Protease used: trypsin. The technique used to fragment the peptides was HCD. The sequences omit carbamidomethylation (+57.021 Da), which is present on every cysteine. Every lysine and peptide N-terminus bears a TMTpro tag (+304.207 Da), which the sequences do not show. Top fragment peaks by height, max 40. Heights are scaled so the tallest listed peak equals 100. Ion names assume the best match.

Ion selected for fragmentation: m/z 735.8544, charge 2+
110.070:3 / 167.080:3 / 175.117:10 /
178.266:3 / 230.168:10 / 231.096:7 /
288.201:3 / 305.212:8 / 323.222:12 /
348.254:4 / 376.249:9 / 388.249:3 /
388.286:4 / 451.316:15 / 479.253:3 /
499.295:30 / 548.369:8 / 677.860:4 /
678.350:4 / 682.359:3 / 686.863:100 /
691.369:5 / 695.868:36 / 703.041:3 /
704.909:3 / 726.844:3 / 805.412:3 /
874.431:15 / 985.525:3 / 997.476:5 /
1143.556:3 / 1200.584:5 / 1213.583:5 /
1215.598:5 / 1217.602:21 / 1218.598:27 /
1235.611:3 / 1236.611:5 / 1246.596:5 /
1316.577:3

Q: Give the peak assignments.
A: y1 +R 175.117; y2 +L 288.201; y4 +PN 499.295; b1 +A 376.249; b3 +WE 691.369; b4 +N 805.412; y6-H3PO4 682.359; y8-H3PO4 997.476; b5-H3PO4 874.431; a1 348.254; p-H3PO4 2+ 686.863; p-H2O 2+ 726.844; intact tag 305.212

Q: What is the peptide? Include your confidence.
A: AWENS[+79.9663]PNLR
Match confidence: 0.99

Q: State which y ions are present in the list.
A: y1, y2 and y4.

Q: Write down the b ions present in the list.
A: b1, b3 and b4.

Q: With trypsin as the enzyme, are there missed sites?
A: Missed sites: 0.